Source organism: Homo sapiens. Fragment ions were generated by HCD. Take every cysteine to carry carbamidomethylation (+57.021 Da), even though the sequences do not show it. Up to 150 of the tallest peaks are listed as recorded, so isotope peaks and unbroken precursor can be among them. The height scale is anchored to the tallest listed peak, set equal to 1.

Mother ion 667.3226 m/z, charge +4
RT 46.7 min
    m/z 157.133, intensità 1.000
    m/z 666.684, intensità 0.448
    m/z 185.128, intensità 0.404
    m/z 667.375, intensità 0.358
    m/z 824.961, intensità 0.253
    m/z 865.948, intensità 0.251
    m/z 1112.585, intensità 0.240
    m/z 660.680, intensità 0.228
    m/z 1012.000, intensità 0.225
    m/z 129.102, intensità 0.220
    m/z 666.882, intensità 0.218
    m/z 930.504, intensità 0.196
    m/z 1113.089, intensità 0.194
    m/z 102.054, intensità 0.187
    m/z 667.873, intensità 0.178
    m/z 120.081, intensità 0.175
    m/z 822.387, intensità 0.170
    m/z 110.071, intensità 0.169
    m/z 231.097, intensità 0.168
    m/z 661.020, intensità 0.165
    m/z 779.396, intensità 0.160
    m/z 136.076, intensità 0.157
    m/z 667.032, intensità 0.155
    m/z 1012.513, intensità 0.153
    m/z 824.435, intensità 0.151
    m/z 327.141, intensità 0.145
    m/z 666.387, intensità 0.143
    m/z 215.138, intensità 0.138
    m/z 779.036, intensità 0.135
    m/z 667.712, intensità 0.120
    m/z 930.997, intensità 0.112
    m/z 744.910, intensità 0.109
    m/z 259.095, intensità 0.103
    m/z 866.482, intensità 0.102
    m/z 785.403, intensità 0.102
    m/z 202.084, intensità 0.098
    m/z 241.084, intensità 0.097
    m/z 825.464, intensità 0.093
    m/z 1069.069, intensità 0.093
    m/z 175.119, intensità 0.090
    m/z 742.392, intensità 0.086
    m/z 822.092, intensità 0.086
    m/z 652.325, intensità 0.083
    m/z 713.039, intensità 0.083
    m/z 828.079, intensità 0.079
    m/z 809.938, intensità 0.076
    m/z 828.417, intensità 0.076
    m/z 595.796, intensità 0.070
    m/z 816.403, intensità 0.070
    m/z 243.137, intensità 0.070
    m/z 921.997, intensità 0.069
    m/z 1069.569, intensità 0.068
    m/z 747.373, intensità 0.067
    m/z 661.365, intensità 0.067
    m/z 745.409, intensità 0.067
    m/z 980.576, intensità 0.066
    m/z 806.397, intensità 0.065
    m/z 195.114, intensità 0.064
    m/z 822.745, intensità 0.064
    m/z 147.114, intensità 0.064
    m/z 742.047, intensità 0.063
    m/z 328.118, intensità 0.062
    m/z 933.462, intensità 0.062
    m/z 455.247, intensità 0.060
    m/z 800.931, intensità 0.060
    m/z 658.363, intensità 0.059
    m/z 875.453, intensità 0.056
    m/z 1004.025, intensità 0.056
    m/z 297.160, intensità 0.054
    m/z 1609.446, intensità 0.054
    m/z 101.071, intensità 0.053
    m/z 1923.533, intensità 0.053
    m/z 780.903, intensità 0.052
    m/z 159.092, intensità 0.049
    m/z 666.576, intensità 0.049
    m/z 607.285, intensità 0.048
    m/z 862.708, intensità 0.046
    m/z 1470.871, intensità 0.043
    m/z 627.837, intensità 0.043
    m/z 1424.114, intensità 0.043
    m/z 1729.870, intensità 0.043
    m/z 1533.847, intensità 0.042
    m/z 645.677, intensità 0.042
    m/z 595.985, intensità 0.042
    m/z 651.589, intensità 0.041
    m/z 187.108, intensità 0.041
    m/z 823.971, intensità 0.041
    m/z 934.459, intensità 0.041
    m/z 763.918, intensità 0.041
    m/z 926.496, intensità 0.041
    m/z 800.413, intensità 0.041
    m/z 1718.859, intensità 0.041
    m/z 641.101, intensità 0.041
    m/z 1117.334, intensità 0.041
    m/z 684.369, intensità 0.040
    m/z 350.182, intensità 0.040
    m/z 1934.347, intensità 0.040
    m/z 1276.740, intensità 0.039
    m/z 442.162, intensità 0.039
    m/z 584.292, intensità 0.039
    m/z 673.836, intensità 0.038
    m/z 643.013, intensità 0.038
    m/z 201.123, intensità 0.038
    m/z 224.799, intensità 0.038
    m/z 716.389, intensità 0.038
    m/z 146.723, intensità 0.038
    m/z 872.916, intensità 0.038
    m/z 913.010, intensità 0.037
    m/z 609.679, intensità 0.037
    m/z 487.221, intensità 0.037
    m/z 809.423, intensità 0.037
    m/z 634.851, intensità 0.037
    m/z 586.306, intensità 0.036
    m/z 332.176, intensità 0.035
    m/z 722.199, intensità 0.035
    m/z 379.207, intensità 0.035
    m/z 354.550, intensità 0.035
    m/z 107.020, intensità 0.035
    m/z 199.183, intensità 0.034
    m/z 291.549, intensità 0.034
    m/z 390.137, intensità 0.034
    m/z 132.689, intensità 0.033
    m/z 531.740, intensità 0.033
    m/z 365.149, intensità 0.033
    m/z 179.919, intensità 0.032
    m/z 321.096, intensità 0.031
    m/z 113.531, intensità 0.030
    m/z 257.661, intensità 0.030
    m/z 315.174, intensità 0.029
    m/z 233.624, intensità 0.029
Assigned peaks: 157.133 a2; 185.128 b2; 865.948 y14 2+; 1012.000 y16 2+; 102.054 Imm-E; 110.071 Imm-H; 136.076 Imm-Y; 327.141 y3; 652.325 y10 2+; 159.092 Imm-W; 607.285 int(KEWY); 531.740 y8 2+
Peptide matches:
1) ALEESNYELEGKIKEWYEKHGN, probability 0.60
2) another sequence or form, probability 0.40